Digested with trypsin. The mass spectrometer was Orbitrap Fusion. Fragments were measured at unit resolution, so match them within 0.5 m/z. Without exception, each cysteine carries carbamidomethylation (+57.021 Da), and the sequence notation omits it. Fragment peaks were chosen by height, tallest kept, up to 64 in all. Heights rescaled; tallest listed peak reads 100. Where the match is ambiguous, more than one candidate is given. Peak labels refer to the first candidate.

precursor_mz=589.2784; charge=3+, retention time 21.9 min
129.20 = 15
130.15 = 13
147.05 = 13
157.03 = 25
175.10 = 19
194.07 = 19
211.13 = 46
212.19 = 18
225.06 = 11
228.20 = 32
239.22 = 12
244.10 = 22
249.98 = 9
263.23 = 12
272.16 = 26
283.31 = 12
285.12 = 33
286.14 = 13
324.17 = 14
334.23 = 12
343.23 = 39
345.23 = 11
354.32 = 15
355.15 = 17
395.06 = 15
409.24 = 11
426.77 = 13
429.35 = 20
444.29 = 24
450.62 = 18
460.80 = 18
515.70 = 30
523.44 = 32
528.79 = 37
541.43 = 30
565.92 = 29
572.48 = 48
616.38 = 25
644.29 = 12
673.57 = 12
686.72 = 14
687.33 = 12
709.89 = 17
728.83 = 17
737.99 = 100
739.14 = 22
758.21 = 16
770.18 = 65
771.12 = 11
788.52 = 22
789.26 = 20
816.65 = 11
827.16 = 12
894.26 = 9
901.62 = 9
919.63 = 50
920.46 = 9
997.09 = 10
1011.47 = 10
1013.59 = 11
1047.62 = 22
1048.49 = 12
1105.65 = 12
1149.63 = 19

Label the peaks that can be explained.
[(770.18, "y(14) 2+"), (919.63, "y(8)"), (572.48, "y(5)"), (211.13, "b(2)-NH3"), (343.23, "y(3)"), (285.12, "b(3)"), (228.20, "b(2)"), (272.16, "y(2)"), (444.29, "y(4)"), (788.52, "y(7)"), (1047.62, "y(9)"), (175.10, "y(1)"), (687.33, "y(6)"), (1048.49, "y(9) isotope"), (920.46, "y(8) isotope")]

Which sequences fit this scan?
{"VQGADM[Oxidation]TQMTDKTAPR": "98%"}

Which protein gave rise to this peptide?
Broad-specificity linear acyl-CoA dehydrogenase FadE5 (fadE5, Q3L887), residues 327 to 342.

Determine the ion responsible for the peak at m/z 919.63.
m/z 919.63 is labelled y(8), which refers to the last 8 residues (MTDKTAPR), charge 1+.